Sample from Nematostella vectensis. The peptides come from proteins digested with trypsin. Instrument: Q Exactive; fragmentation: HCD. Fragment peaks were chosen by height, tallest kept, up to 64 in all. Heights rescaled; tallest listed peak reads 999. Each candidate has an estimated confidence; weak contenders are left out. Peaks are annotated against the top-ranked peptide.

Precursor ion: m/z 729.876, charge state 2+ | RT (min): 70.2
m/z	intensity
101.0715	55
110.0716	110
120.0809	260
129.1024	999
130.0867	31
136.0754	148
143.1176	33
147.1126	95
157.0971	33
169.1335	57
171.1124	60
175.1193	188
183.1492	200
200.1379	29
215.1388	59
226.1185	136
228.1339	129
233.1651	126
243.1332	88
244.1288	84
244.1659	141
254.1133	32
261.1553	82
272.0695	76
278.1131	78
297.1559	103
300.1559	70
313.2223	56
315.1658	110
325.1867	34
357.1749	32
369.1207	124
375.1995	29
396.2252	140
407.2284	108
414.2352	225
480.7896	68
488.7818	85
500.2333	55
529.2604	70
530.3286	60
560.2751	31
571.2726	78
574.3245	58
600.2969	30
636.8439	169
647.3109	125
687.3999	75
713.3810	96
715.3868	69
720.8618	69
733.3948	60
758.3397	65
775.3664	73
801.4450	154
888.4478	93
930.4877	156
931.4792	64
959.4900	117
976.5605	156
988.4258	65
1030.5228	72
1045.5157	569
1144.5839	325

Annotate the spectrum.
y1 +R at 175.1193; y4 +LIE at 530.3286; y7 +AAE at 801.4450; y8 +E at 930.4877; y9 +D at 1045.5157; y10 +V at 1144.5839; y11 2+ +K at 636.8439; b3 +ADK at 315.1658; b4 +V at 414.2352; b5 +D at 529.2604; y6-NH3 at 713.3810; b3-H2O at 297.1559; b4-H2O at 396.2252

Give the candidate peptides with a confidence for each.
ADKVDEAAELIER
Probability: 99%

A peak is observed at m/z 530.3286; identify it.
Assignment for m/z 530.3286: y4, i.e. the last 4 residues (LIER), charge 1+.